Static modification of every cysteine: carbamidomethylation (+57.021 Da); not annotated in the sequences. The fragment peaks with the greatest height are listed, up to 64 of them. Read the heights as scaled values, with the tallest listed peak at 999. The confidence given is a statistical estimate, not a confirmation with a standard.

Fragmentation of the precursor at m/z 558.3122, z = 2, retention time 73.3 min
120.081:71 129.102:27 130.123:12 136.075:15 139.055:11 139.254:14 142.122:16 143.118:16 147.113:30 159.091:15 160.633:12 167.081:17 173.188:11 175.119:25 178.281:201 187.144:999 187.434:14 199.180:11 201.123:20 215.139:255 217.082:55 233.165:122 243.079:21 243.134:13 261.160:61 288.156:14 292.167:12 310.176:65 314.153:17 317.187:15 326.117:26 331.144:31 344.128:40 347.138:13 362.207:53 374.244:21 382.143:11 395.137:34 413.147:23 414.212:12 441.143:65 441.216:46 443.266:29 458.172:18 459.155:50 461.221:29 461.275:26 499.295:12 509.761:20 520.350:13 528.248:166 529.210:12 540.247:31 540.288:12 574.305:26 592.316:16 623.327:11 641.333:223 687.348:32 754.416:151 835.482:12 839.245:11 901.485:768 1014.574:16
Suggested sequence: TIFIISMYK
Estimated probability: 0.99
Not ruled out: none close
Mass error: +0.2 ppm
Explained intensity: 75%
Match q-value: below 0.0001
Source protein: Interleukin-18 (IL18, Q14116)
Protein positions: 81-89
Taxon: Homo sapiens
Precursor neutral mass: 1114.610 Da
Peak assignments:
120.081 71 F immonium
129.102 27 y1-H2O+
130.123 12 n/a
136.075 15 Y immonium
139.055 11 n/a
139.254 14 n/a
142.122 16 n/a
143.118 16 n/a
147.113 30 y1+
159.091 15 n/a
160.633 12 n/a
167.081 17 n/a
173.188 11 n/a
175.119 25 n/a
178.281 201 n/a
187.144 999 a2+
187.434 14 n/a
199.180 11 n/a
201.123 20 internal IS
215.139 255 b2+
217.082 55 n/a
233.165 122 internal IF-CO
243.079 21 n/a
243.134 13 n/a
261.160 61 internal IF
288.156 14 n/a
292.167 12 y2-H2O+
310.176 65 y2+
314.153 17 n/a
317.187 15 n/a
326.117 26 n/a
331.144 31 n/a
344.128 40 n/a
347.138 13 n/a
362.207 53 b3+
374.244 21 internal IFI
382.143 11 internal SMY
395.137 34 n/a
413.147 23 n/a
414.212 12 n/a
441.143 65 n/a
441.216 46 y3+
443.266 29 n/a
458.172 18 n/a
459.155 50 n/a
461.221 29 n/a
461.275 26 internal FIIS
499.295 12 n/a
509.761 20 n/a
520.350 13 n/a
528.248 166 y4+
529.210 12 n/a
540.247 31 n/a
540.288 12 n/a
574.305 26 n/a
592.316 16 n/a
623.327 11 y5-H2O+
641.333 223 y5+
687.348 32 n/a
754.416 151 y6+
835.482 12 n/a
839.245 11 n/a
901.485 768 y7+
1014.574 16 y8+

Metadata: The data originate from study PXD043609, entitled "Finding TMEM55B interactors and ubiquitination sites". The sample was sourced from Homo sapiens. The study asks how the lysosomal protein TMEM55B coordinates cellular responses to oxidative stress. GFP-tagged TMEM55B (wild type or the PPXY-motif mutant P66A) was immunoprecipitated from U2OS cells treated with or without sodium arsenite, and the interactors and ubiquitination sites of TMEM55B were identified by mass spectrometry. The sample: strain: U2OS; material: cells; genotype: overexpression of TMEM55B-GFP; extract: GFP immunoprecipitation, gel bands. Protease for the digest: trypsin. Acquisition: HCD on Orbitrap Fusion Lumos.